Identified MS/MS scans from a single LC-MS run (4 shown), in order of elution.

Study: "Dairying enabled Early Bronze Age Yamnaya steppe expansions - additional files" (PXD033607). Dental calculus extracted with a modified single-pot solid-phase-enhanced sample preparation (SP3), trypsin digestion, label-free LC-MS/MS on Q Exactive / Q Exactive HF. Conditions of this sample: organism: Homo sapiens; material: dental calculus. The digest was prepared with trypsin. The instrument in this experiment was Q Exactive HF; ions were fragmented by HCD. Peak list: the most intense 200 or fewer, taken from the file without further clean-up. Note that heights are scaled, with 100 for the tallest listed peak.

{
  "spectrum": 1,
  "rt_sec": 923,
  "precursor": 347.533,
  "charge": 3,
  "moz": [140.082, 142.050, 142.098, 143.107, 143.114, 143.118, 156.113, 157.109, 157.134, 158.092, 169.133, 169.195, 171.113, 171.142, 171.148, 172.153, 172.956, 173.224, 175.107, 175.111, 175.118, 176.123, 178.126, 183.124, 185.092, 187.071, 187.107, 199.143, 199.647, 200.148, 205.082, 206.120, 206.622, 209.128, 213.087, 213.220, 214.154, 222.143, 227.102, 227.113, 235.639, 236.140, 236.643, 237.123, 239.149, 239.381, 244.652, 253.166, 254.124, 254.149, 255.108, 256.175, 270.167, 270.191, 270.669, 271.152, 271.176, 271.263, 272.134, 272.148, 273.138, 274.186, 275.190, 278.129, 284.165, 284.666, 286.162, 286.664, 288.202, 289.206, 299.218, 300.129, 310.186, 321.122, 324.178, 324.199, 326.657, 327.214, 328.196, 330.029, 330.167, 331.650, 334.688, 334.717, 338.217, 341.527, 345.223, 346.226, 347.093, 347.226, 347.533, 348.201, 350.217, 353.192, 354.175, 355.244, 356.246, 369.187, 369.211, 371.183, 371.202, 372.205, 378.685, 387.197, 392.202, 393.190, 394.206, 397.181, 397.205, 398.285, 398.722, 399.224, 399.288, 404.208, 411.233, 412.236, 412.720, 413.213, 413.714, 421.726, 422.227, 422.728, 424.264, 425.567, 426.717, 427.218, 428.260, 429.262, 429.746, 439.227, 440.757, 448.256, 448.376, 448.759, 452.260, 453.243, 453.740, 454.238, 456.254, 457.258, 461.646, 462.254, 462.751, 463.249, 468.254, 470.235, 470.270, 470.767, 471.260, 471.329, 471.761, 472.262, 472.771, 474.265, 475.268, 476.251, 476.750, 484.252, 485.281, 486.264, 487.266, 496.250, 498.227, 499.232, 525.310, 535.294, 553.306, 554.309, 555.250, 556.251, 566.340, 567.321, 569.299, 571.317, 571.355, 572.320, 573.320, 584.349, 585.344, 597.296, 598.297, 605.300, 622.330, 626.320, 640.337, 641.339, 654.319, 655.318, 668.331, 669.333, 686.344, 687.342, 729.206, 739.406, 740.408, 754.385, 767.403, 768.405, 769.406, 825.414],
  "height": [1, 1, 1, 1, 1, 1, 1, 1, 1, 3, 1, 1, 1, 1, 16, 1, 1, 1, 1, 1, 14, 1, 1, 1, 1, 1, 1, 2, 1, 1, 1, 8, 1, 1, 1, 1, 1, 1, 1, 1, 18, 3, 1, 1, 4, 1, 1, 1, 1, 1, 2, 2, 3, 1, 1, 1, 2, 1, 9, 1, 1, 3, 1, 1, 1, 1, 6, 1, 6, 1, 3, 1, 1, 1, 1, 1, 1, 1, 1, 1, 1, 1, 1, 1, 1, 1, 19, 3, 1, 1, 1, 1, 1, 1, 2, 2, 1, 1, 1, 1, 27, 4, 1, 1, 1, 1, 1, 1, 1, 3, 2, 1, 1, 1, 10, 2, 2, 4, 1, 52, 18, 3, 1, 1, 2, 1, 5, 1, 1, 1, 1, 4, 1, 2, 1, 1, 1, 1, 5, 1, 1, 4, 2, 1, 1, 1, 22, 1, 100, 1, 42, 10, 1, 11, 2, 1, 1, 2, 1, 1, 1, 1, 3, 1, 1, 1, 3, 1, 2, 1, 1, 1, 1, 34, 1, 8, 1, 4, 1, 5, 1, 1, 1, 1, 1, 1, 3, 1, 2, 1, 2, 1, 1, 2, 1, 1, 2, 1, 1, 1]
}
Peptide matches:
1. VDGVVPEAVR [90%]
PTMs: none | Molecular formula: C45H77N13O15 | Calculated monoisotopic mass: 1039.5662 Da
Assigned peaks: 143.118 = AV-28 internal, 157.109 = y1-18, 158.092 = y1-17, 171.113 = AV internal, 171.148 = VV-28 internal, 172.153 = VV-28 internal 13C, 175.118 = y1, 176.123 = y1 13C, 187.107 = a2, 199.143 = VV internal, 200.148 = VV internal 13C, 227.102 = PE internal, 256.175 = y2-18, 274.186 = y2, 275.190 = y2 13C, 286.162 = y5^2+, 286.664 = y5^2+ 13C, 327.214 = y3-18, 328.196 = y3-17, 341.527 = parent-18^3+, 345.223 = y3, 346.226 = y3 13C, 347.226 = y3 13C2, 397.205 = VPEA internal, 456.254 = y4-18, 457.258 = y4-18 13C, 474.265 = y4, 475.268 = y4 13C, 553.306 = y5-18, 554.309 = y5-18 13C, 571.317 = y5, 572.320 = y5 13C, 573.320 = y5 13C2

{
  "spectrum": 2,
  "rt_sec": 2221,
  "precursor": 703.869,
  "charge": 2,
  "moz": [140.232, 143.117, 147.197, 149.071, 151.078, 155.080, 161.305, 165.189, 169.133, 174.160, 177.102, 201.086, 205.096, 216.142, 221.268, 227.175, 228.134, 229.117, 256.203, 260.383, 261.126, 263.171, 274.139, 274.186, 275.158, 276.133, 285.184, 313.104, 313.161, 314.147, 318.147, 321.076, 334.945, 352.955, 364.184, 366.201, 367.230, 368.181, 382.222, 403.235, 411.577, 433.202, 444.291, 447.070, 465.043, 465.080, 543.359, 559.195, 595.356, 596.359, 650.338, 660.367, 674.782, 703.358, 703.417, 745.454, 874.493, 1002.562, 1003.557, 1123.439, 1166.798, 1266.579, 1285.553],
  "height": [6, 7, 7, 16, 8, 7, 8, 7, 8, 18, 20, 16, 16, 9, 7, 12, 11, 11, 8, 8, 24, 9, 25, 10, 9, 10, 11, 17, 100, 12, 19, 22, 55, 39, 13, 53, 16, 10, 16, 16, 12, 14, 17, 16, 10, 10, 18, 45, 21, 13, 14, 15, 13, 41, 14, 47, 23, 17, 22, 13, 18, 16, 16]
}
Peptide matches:
1. GFAEQETTVGIVR [99%]
PTMs: none | Molecular formula: C61H99N17O21 | Calculated monoisotopic mass: 1405.7201 Da
Assigned peaks: 177.102 = a2, 205.096 = b2, 274.186 = y2, 276.133 = b3, 444.291 = y4, 543.359 = y5, 745.454 = y7, 874.493 = y8, 1002.562 = y9

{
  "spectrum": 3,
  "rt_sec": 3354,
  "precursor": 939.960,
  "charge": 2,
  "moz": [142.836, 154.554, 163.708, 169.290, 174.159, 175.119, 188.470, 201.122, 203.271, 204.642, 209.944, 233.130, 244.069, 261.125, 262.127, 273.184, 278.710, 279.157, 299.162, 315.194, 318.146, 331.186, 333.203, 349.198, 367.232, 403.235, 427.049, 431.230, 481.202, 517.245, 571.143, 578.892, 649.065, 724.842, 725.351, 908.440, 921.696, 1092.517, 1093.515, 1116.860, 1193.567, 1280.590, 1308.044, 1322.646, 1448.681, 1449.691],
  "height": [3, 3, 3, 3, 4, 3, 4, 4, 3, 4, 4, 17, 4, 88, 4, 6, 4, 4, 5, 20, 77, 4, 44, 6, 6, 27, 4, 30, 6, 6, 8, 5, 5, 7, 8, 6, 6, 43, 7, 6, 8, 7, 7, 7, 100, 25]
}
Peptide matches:
1. M[Oxidation]LGLPASTPEEGVEAYAK [90%]
PTMs: oxidation on M1 | Molecular formula: C82H131N19O29S | Calculated monoisotopic mass: 1877.9081 Da
Assigned peaks: 201.122 = y2-17, 233.130 = a2, 261.125 = b2, 262.127 = b2 13C, 318.146 = b3, 367.232 = b4-64, 403.235 = a4, 431.230 = b4, 724.842 = y14^2+, 1092.517 = y10, 1093.515 = y10 13C, 1193.567 = y11, 1280.590 = y12, 1448.681 = y14, 1449.691 = y14 13C

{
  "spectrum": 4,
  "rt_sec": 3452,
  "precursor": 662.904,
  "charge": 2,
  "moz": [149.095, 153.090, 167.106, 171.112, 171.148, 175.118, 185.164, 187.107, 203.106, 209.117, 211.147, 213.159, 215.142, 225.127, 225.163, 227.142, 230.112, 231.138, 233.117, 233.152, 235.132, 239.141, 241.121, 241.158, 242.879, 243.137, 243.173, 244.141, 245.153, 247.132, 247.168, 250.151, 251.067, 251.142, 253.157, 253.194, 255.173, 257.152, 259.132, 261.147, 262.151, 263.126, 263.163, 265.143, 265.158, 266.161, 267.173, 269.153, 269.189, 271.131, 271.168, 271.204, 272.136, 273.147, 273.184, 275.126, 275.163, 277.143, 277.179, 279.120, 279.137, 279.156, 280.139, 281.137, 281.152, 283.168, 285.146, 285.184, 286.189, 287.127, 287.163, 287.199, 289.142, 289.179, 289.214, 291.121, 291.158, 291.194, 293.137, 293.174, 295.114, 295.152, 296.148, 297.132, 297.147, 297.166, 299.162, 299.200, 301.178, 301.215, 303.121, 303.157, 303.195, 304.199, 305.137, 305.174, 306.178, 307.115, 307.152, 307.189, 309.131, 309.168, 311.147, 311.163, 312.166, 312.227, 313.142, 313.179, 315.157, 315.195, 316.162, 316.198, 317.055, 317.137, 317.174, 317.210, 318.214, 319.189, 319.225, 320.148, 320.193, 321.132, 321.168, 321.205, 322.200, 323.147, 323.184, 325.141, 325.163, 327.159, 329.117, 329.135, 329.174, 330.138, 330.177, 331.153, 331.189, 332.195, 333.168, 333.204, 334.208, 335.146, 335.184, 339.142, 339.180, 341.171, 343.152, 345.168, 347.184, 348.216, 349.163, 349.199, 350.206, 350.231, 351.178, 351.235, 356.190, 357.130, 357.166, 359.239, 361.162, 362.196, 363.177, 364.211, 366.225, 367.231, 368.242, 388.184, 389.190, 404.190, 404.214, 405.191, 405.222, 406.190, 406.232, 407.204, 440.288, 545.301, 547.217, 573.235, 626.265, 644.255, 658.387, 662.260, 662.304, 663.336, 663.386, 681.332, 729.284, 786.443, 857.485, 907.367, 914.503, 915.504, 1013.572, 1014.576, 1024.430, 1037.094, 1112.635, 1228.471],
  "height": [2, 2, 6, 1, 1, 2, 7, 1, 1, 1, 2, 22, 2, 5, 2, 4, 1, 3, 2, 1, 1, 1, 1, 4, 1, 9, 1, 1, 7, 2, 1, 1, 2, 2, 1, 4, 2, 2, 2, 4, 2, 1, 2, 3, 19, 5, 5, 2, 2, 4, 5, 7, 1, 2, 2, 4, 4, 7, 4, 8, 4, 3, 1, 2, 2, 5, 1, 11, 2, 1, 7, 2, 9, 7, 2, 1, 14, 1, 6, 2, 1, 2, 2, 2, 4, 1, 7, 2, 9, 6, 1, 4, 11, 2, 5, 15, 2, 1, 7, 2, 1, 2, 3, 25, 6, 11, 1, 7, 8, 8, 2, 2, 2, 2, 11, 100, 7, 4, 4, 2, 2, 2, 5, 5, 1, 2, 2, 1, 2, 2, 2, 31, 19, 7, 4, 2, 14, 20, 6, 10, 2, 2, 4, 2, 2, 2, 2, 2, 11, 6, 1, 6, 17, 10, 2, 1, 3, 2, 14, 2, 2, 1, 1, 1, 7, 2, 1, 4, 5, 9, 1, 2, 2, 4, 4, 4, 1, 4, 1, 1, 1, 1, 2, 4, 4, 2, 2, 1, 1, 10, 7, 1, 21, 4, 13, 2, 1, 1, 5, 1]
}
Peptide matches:
1. VLVVGAGAIGEAIR [90%]
PTMs: none | Molecular formula: C59H105N17O17 | Calculated monoisotopic mass: 1323.7874 Da
Assigned peaks: 175.118 = y1, 185.164 = a2, 213.159 = b2, 312.227 = b3, 359.239 = y3, 545.301 = y5, 658.387 = y6, 786.443 = y8, 857.485 = y9, 914.503 = y10, 915.504 = y10 13C, 1013.572 = y11, 1014.576 = y11 13C, 1112.635 = y12